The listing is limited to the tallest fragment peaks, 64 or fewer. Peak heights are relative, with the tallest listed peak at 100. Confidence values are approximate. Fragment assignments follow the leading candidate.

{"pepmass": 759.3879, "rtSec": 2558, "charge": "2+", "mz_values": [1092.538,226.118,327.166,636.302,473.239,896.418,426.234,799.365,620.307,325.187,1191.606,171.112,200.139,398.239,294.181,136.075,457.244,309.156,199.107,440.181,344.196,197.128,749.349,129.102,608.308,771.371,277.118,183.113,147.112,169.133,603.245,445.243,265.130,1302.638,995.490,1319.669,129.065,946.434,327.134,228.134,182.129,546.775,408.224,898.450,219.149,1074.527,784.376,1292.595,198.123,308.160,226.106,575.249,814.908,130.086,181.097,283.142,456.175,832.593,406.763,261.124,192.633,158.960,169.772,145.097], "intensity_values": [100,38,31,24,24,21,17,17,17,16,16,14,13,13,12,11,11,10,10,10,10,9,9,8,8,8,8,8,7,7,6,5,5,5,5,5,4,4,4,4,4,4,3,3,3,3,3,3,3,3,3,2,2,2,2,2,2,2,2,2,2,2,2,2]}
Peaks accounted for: 129.102 y1-H2O | 130.086 y1-NH3 | 136.075 immonium Y | 147.112 y1 | 169.133 int VP-CO | 171.112 a2 | 181.097 b2-H2O | 197.128 int VP | 198.123 int PQ-CO | 199.107 b2 | 200.139 int QV-CO | 226.118 int PQ | 228.134 int QV | 277.118 int FE | 294.181 y2 | 309.156 b3-H2O | 325.187 int PQV | 327.134 int YY | 327.166 b3 | 344.196 int PVF | 398.239 a4 | 408.224 b4-H2O | 426.234 b4 | 440.181 int FEY | 456.175 int EYY | 457.244 y3 | 473.239 int PVFE | 546.775 y8 2+ | 603.245 int FEYY | 620.307 y4 | 636.302 int PVFEY | 749.349 y5 | 799.365 int PVFEYY | 896.418 y6 | 995.490 y7 | 1074.527 y8-H2O | 1092.538 y8 | 1191.606 y9 | 1302.638 y10-NH3 | 1319.669 y10
Top candidate: TPQVPVFEYYFK
Match confidence: 99%
Modifications: none | Theoretical neutral mass: 1516.7602 Da | Mass error: +0.7 ppm | Matched intensity: 86% | Backbone bonds with an ion: 10 of 11 | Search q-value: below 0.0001 | Observed mass: 1516.761 Da

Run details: Sample species: Flavobacterium johnsoniae UW101. Sample details: strain: UW101; extract: SDS-PAGE gel bands, trypsin digest. The peptides result from digestion with trypsin. Mass spectrometer used: Orbitrap Fusion Lumos.